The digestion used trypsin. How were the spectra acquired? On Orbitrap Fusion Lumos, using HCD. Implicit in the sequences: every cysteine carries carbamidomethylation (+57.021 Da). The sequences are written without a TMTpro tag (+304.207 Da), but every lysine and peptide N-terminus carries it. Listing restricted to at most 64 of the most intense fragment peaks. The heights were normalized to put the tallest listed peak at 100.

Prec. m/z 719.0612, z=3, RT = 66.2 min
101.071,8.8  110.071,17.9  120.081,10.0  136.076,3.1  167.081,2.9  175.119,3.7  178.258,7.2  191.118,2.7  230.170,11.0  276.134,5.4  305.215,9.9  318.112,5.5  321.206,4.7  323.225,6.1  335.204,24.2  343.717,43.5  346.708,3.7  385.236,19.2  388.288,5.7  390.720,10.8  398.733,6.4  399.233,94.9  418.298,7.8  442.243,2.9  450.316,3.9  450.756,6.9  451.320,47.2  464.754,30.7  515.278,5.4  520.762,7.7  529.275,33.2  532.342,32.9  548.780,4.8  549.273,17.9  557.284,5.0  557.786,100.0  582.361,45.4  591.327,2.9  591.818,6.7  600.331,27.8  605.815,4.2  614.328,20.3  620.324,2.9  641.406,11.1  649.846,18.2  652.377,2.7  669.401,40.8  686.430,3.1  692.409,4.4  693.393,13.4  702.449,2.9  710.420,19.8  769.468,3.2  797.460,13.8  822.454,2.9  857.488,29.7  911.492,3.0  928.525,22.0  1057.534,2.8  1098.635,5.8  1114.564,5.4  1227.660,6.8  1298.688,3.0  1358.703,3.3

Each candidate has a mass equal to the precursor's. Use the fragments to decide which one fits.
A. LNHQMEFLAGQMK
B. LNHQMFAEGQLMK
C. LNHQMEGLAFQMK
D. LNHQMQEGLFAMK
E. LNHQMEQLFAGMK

The answer is C. Per candidate, the matched b and y ions number 16 for A, 12 for B, 21 for C, 12 for D and 19 for E.

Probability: 0.99
Labelled peaks:
- 101.071: Imm-Q
- 110.071: Imm-H
- 120.081: Imm-F
- 276.134: int. FQ
- 305.215: cleaved tag
- 318.112: int. MEG
- 335.204: b3 2+
- 390.720: b4-NH3 2+
- 399.233: b4 2+
- 418.298: b1
- 451.320: y1
- 464.754: b5 2+
- 520.762: b6-NH3 2+
- 529.275: b6 2+
- 532.342: b2
- 548.780: b7-H2O 2+
- 549.273: b7-NH3 2+
- 557.786: b7 2+
- 582.361: y2
- 605.815: b8-NH3 2+
- 614.328: b8 2+
- 641.406: a3
- 649.846: b9 2+
- 652.377: b3-NH3
- 669.401: b3
- 692.409: y3-H2O
- 693.393: y3-NH3
- 710.420: y3
- 769.468: a4
- 797.460: b4
- 857.488: y4
- 911.492: y5-NH3
- 928.525: y5
- 1057.534: b6
- 1098.635: y7
- 1114.564: b7
- 1298.688: b9
- 1358.703: y9